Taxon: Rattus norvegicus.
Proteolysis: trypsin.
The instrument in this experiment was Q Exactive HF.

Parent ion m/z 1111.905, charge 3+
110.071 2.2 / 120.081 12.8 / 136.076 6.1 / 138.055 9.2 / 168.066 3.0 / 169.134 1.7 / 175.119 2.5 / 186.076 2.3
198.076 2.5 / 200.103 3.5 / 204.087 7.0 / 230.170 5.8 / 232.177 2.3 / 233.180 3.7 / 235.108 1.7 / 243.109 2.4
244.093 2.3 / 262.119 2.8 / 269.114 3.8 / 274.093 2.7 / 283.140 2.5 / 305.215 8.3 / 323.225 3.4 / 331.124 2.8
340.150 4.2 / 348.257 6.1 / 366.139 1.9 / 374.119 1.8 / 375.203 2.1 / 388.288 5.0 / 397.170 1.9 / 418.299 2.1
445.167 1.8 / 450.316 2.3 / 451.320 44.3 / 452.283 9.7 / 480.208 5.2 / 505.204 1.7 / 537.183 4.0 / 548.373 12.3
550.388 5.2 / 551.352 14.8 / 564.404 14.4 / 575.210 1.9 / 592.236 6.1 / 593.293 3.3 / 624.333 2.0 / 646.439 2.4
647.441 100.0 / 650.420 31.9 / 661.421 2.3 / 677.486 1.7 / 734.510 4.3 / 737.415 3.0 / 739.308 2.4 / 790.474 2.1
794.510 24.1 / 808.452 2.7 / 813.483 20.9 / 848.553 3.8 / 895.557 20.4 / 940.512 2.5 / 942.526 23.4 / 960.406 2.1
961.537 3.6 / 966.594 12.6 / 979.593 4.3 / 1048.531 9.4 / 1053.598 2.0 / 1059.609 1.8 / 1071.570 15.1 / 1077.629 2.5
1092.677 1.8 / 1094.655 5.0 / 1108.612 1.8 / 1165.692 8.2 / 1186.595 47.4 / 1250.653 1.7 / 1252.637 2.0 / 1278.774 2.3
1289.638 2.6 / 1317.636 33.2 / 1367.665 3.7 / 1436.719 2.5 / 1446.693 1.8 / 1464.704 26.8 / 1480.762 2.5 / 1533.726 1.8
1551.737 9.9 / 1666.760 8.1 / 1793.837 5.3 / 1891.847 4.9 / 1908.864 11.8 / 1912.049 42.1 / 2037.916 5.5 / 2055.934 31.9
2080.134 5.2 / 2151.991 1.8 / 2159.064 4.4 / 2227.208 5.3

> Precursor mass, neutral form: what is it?
Mass (neutral) 3332.693 Da, computed as (m/z − 1.00728) × 3.

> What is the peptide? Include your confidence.
[TMTpro]-FVVYEEDMFSDQNFLAQATFPVK[TMTpro] [0.99]

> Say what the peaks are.
immonium F = 120.08 | immonium Y = 136.08 | int AQ = 200.10 | int FS = 235.11 | int QN = 243.11 | int DQ = 244.09 | int NF = 262.12 | whole tag = 305.22 | int SDQ = 331.12 | int EED = 374.12 | int NFL = 375.20 | int SDQN = 445.17 | y(1) = 451.32 | b(1) = 452.28 | int DQNF = 505.20 | int YEED = 537.18 | y(2) = 550.39 | b(2) = 551.35 | y(3) = 647.44 | b(3) = 650.42 | y(4) = 794.51 | b(4) = 813.48 | y(5) = 895.56 | b(5) = 942.53 | y(6) = 966.59 | b(6) = 1071.57 | y(7)-17 = 1077.63 | y(7) = 1094.66 | y(8) = 1165.69 | b(7) = 1186.60 | y(9) = 1278.77 | a(8) = 1289.64 | b(8) = 1317.64 | a(9) = 1436.72 | b(9)-18 = 1446.69 | b(9) = 1464.70 | b(10)-18 = 1533.73 | b(10) = 1551.74 | b(11) = 1666.76 | b(13)-17 = 1891.85 | b(13) = 1908.86 | b(14)-18 = 2037.92 | b(14) = 2055.93 | b(15)-17 = 2151.99

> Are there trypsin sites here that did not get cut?
None.

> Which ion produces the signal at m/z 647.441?
m/z 647.441 corresponds to y(3), i.e. the last 3 residues (PVK), charge 1+.

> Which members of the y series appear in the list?
y1, y2, y3, y4, y5, y6, y7, y8 and y9.